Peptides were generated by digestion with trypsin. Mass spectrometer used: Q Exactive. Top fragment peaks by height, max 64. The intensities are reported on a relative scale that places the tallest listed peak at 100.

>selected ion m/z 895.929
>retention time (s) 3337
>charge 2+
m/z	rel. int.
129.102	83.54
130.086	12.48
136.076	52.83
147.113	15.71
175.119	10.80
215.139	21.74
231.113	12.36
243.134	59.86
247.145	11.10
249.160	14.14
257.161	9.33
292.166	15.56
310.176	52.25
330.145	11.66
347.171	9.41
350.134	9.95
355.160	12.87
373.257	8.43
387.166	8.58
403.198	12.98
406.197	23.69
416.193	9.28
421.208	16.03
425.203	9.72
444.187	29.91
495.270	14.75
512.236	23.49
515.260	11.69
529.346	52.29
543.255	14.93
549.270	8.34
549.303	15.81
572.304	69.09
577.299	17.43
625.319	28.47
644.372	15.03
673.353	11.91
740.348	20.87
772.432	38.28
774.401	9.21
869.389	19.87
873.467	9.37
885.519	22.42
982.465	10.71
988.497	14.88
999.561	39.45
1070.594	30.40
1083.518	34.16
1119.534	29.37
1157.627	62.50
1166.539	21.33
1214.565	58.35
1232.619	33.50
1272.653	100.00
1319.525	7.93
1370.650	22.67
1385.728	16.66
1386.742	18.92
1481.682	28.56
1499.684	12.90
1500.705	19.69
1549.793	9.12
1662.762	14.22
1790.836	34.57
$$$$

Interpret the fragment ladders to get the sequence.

Precursor m/z = 895.929, charge = 2+, neutral mass = 1789.843 Da.

Here is the y series, read from the C-terminus and starting from water plus a proton (19.018):
y1 147.113: +128.095 = K
y2 310.176: +163.063 = Y
y3 425.203: +115.027 = D
y4 512.236: +87.033 = S
y5 625.319: +113.083 = L/I
y6 740.348: +115.029 = D
y7 869.389: +129.041 = E
y8 982.465: +113.076 = L/I
y9 1083.518: +101.053 = T
y10 1214.565: +131.047 = M
y? 1370.650: +156.085 = a gap consistent with R, or G + V
y? 1499.684: +129.034 = E
y? 1662.762: +163.078 = Y
From the last y ion to the whole peptide (MH+): 128.09 = K

b series, read from the N-terminus, beginning at a proton (1.007):
b2 292.166: +291.159 = a gap consistent with K + Y
b3 421.208: +129.042 = E
b? 577.299: +156.091 = a gap consistent with R, or G + V
b? 1166.539: +589.240 = an unread stretch
b? 1481.682: +315.143 = an unread stretch
From the last b ion to the whole peptide (MH+ - H2O): 291.16 = a gap consistent with K + Y

So far the sequence reads KYE[gap 156.091]MTLEDLSDYK, with masses in place of the unread parts. Each L may be isoleucine.

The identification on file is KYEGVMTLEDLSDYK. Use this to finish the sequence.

Gap 156.091 -> GV (156.090)
Total: 1789.844 Da calculated, 1789.843 Da from the precursor.

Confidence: very high, 99%
Annotated peaks: 129.10 [y1-18], 130.09 [y1-17], 136.08 [Imm-Y], 147.11 [y1], 292.17 [b2], 310.18 [y2], 350.13 [int YEG], 403.20 [b3-18], 421.21 [b3], 425.20 [y3], 512.24 [y4], 549.30 [a5], 577.30 [b5], 625.32 [y5], 740.35 [y6], 869.39 [y7], 982.47 [y8], 1083.52 [y9], 1166.54 [b10], 1214.57 [y10], 1370.65 [y12], 1481.68 [b13], 1499.68 [y13], 1662.76 [y14]
Probably co-isolated: LEYIDSANIQDGVVVR/2 at m/z 895.97, with 175.12 [y1], 243.13 [b2], 373.26 [y3], 406.20 [b3], 529.35 [y5], 644.37 [y6], 772.43 [y7], 885.52 [y8], 999.56 [y9], 1070.59 [y10], 1157.63 [y11], 1272.65 [y12]